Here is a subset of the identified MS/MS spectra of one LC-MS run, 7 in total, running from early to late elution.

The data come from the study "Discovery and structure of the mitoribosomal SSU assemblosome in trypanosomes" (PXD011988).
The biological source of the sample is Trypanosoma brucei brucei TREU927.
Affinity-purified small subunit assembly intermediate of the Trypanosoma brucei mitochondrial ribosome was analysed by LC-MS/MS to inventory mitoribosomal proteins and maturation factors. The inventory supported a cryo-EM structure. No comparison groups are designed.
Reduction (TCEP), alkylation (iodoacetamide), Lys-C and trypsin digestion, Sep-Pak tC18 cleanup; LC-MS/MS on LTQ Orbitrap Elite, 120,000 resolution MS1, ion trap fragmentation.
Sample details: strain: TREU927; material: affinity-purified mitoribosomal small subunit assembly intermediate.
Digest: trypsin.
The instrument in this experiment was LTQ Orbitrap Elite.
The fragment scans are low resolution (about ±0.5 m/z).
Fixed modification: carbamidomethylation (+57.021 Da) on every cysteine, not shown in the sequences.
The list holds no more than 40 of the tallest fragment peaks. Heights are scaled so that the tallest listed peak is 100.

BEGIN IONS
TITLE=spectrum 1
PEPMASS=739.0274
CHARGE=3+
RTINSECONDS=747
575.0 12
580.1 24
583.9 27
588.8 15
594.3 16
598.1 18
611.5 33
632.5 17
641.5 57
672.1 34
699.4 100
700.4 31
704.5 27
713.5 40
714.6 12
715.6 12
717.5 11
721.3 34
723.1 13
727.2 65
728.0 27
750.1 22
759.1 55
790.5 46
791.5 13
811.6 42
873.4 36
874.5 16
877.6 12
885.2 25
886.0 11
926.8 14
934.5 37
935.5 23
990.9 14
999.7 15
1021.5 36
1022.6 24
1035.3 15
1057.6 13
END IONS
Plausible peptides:
* AGRGEIDSSPSHSGSPVFTQAK (high, 99%)
Theoretical neutral mass: 2214.0665 Da
Order taken from the database: A1-D7, P10-S11, P16-V17, T19-Q20, A21-K22
Ion assignments: y5 = 594.3 | y7 = 790.5 | y8 = 877.6 | y9 = 934.5 | y10 = 1021.5 | y11^2+ = 580.1 | y13^2+ = 672.1 | y15^2+ = 759.1 | b7 = 699.4 | b9 = 873.4 | b11 = 1057.6 | b12^2+ = 598.1 | b13^2+ = 641.5 | b15^2+ = 713.5 | b17^2+ = 811.6 | b18^2+ = 885.2 | b20^2+ = 999.7 | b12-H2O^2+ = 588.8 | y14^2+ or y21^3+ = 715.6 | b21^2+ or y20-H2O^2+ = 1035.3 | b7 iso1 = 700.4 | y7 iso1 = 791.5 | b9 iso1 = 874.5 | y10 iso1 = 1022.6

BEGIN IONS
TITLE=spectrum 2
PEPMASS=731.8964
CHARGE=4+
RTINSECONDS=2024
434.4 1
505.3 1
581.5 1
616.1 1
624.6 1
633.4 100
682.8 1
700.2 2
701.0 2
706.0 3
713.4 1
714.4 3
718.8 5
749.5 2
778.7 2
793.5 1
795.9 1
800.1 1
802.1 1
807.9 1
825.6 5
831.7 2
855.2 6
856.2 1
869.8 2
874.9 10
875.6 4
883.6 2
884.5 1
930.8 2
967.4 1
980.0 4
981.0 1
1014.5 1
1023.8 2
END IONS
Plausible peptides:
* EVVEVVDRPIKPSVTVPISSGGSSAASTR (fairly high, 90%)
Theoretical neutral mass: 2923.5615 Da
Order taken from the database: E1-V16, P17-R29
Ion assignments: b16^2+ = 874.9

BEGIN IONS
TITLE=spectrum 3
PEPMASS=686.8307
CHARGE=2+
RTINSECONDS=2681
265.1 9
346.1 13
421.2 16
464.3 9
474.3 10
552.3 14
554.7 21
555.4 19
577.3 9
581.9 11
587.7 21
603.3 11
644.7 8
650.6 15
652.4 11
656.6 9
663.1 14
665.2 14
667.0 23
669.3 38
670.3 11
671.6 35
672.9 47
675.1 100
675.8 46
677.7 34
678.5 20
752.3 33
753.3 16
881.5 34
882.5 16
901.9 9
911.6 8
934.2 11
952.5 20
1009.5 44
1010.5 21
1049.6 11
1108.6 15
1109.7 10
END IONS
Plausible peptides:
* YTVGAEAEMFVR (high, 99%)
Theoretical neutral mass: 1371.6493 Da
Order taken from the database: Y1-T2, A7-E8, M9-R12
Ion assignments: y4 = 552.3 | y6 = 752.3 | y7 = 881.5 | y8 = 952.5 | y9 = 1009.5 | y10 = 1108.6 | y10^2+ = 554.7 | b2 = 265.1 | b3-H2O = 346.1 | b5-H2O = 474.3 | b6-H2O = 603.3 | a5 = 464.3 | b4 or y3 = 421.2 | parent-H2O^2+ = 677.7 | y6 iso1 = 753.3 | y7 iso1 = 882.5 | y9 iso1 = 1010.5 | y10 iso1 = 1109.7

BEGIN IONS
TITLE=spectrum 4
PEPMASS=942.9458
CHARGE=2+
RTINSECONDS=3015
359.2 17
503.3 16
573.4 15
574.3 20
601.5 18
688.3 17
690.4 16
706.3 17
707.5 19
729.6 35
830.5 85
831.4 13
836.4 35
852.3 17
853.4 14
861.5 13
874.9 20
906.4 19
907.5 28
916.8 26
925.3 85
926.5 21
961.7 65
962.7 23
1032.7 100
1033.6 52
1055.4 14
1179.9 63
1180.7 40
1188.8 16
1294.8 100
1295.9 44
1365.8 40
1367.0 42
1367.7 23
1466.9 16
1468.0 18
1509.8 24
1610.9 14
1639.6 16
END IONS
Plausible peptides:
* CSGNTADFAMTQELLVK (high, 99%)
Theoretical neutral mass: 1883.8757 Da
Order taken from the database: C1-N4, E13-L14, L15-K17
Ion assignments: y3 = 359.2 | y5 = 601.5 | y6 = 729.6 | y7 = 830.5 | y8 = 961.7 | y9 = 1032.7 | y10 = 1179.9 | y11 = 1294.8 | y12 = 1365.8 | y13 = 1466.9 | b7 = 706.3 | b10 = 1055.4 | b5-NH3 = 503.3 | b6-H2O = 573.4 | b6-NH3 = 574.3 | b7-H2O = 688.3 | b8-NH3 = 836.4 | b9-H2O = 906.4 | b9-NH3 = 907.5 | b14-NH3 = 1509.8 | y7 iso1 = 831.4 | y8 iso1 = 962.7 | y9 iso1 = 1033.6 | y10 iso1 = 1180.7 | y11 iso1 = 1295.9 | y12 iso1 = 1367.0

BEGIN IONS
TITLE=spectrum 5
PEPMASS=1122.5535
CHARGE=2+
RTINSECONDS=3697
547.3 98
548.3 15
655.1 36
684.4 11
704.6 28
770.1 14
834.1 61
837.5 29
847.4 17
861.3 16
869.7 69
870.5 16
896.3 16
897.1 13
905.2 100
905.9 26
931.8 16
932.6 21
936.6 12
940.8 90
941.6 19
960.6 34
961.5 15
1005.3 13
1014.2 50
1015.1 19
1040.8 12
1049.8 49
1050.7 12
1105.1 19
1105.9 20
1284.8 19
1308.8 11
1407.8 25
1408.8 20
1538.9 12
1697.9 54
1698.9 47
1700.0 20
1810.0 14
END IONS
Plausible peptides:
* RFGADHYIYNAVMQAAAFAK (high, 99%)
Theoretical neutral mass: 2243.0946 Da
Order taken from the database: R1-D5, Y9-A11
Ion assignments: y8 = 837.5 | y9 = 936.6 | y12 = 1284.8 | y15 = 1697.9 | b5 = 547.3 | b6 = 684.4 | b7 = 847.4 | b8 = 960.6 | b11 = 1308.8 | b11^2+ = 655.1 | b12 = 1407.8 | b12^2+ = 704.6 | b13 = 1538.9 | b13^2+ = 770.1 | b14^2+ = 834.1 | b15^2+ = 869.7 | b16^2+ = 905.2 | b17^2+ = 940.8 | b18^2+ = 1014.2 | b19^2+ = 1049.8 | a8 = 932.6 | b5 iso1 = 548.3 | b8 iso1 = 961.5 | b12 iso1 = 1408.8 | y15 iso1 = 1698.9

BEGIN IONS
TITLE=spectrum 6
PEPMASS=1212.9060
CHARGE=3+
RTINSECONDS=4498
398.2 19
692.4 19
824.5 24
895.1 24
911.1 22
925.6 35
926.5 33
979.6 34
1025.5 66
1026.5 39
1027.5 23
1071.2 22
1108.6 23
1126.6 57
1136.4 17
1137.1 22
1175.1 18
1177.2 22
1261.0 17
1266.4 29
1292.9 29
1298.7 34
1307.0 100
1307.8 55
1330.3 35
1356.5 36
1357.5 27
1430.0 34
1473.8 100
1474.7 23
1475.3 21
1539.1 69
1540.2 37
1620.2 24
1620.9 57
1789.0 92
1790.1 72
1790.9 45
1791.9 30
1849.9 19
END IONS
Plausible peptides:
* LFHYMSFVPEDMDHVPTANLAIEGMLGCSINK (fairly high, 90%)
Theoretical neutral mass: 3635.6921 Da
Order taken from the database: L1-H3, P9-D11, M12-V15, P16-I22, G24-K32
Ion assignments: y9 = 979.6 | y10 = 1108.6 | y17 = 1789.0 | y17^2+ = 895.1 | y21^2+ = 1136.4 | y24^2+ = 1307.0 | y25^2+ = 1356.5 | y26^2+ = 1430.0 | y28^2+ = 1539.1 | y29^2+ = 1620.2 | b3 = 398.2 | b5 = 692.4 | b8 = 1025.5 | y30^3+ or b30^3+ = 1126.6 | b8 iso1 = 1026.5 | y17 iso1 = 1790.1

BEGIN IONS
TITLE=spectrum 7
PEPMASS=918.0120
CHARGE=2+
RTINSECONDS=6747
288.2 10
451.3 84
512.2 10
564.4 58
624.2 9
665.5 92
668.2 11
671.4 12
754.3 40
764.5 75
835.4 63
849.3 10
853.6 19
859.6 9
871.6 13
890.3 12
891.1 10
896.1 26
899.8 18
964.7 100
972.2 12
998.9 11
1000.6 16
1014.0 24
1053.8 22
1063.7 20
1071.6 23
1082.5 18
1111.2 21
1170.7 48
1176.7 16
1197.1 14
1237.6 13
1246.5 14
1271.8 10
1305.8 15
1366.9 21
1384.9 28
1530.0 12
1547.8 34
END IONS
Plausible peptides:
* SLSLEELVEAVTLYLR (high, 99%)
Theoretical neutral mass: 1834.0088 Da
Order taken from the database: S1-E5, Y14-R16
Ion assignments: y3 = 451.3 | y4 = 564.4 | y5 = 665.5 | y6 = 764.5 | y7 = 835.4 | y8 = 964.7 | y9 = 1063.7 | y10 = 1176.7 | y11 = 1305.8 | b8 = 871.6 | b9 = 1000.6 | b10 = 1071.6 | b11 = 1170.7 | b12 = 1271.8 | b13 = 1384.9 | b5-H2O = 512.2 | b7-H2O = 754.3 | b8-H2O = 853.6 | b3 or y2 = 288.2 | y13-H2O or b14-H2O = 1530.0 | y13 or b14 = 1547.8